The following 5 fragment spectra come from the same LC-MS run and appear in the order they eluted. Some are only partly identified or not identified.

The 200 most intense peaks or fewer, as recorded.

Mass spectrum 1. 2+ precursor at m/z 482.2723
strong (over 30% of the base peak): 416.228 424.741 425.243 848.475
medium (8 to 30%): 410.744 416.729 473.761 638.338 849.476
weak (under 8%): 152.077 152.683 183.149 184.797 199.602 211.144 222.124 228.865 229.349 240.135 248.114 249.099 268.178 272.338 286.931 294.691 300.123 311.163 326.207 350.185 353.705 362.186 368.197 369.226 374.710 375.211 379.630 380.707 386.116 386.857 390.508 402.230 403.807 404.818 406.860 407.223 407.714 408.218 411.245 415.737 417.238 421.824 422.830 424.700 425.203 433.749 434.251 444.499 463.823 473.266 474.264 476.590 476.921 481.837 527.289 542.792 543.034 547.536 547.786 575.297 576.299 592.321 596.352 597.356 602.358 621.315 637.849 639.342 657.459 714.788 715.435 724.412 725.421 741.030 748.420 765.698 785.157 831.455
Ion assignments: 326.207 y3 +PIP; 596.352 y5 +NR; 724.412 y6 +Q; 240.135 b2 +[Gln->pyro-Glu]-QK; 368.197 b3 +Q; 638.338 b5 +NR; 848.475 b7 +PI; 424.741 b7²⁺; 211.144 y2-H2O; 222.124 b2-H2O; 350.185 b3-H2O; 621.315 b5-NH3; 311.163 b5-NH3²⁺; 831.455 b7-NH3; 415.737 b7-H2O²⁺; 416.228 b7-NH3²⁺; 473.266 prec-H2O²⁺; 473.761 prec-NH3²⁺; 416.729 b7-NH3²⁺+i; 425.243 b7²⁺+i; 474.264 prec-NH3²⁺+i; 597.356 y5+i; 639.342 b5+i; 725.421 y6+i; 849.476 b7+i
Candidates: {"[Gln->pyro-Glu]-QKQNRPIP": 0.85}
Modifications: cyclisation to pyroglutamate on the N-terminus
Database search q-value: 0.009

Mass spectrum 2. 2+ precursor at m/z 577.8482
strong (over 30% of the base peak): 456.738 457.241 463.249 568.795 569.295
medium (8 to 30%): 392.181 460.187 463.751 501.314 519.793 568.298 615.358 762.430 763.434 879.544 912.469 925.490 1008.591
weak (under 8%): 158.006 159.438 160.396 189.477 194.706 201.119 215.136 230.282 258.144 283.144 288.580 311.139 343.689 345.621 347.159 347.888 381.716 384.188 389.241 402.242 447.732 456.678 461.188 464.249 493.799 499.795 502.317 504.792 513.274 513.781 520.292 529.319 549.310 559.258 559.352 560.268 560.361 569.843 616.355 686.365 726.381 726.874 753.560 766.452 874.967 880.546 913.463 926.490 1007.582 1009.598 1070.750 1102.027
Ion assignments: 389.241 y3 +IEK; 529.319 y9²⁺; 384.188 b4; 766.452 b7 +RLL; 879.544 b8 +I; 1008.591 b9 +E; 504.792 b9²⁺; 258.144 y2-H2O; 880.546 b8+i; 1009.598 b9+i
Candidates: {"PSQARLLIEK": 0.70}
Further peaks fit a co-eluting peptide: DIYFNPKTR [z=2] - 392.181 b3; 501.314 y4; 615.358 y5; 762.430 y6; 925.490 y7

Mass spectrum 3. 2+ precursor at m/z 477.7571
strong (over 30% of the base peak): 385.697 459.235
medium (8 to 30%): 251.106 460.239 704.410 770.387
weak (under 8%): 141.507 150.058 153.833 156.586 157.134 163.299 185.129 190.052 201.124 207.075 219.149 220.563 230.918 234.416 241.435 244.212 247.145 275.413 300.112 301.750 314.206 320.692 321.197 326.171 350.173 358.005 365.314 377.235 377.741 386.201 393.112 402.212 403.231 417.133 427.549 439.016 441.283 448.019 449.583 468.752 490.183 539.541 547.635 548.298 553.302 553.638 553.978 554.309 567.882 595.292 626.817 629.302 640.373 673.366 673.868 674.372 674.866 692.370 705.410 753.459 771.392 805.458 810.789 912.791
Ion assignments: 150.058 y1 +M; 251.106 y2 +T; 350.173 y3 +V; 770.387 y7; 385.697 y7²⁺; 185.129 b2 +AL; 704.410 b7; 805.458 b8 +T; 403.231 b8²⁺; 157.134 a2; 468.752 prec-H2O²⁺; 201.124 int VT; 386.201 y7²⁺+i; 705.410 b7+i; 771.392 y7+i
Candidates: {"ALPSHVVTM": 0.80}

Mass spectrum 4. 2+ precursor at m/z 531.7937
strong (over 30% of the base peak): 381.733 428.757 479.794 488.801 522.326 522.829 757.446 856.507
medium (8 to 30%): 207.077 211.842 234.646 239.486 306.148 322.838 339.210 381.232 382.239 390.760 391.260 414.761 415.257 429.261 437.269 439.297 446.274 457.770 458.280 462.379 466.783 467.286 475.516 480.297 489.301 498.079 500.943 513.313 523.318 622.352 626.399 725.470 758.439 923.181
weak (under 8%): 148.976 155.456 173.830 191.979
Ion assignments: 207.077 y2 +GM; 306.148 y3 +V; 513.313 b4; 626.399 b5 +I; 757.446 b6 +M; 856.507 b7 +V; 428.757 b7²⁺; 429.261 b7²⁺+i
Candidates: {"KRIDIMVGM": 0.75}

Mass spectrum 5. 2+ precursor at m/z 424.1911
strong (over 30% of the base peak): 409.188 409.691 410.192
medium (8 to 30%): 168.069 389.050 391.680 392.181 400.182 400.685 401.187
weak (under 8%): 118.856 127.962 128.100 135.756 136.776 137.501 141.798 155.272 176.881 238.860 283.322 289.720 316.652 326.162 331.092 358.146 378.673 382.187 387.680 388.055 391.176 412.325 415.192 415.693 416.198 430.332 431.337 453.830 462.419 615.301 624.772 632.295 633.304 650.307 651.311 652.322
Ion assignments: no ion series assigned
Candidates: unidentified

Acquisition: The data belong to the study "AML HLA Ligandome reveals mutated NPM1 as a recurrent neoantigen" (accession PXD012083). Biological source: Homo sapiens. Experimental condition: material: peripheral blood mononuclear cells; clinical group: acute myeloid leukemia; extract: HLA-bound peptides (immunoprecipitation). A protease was not used on the sample before the peptides were measured. Ion dissociation was performed by CID.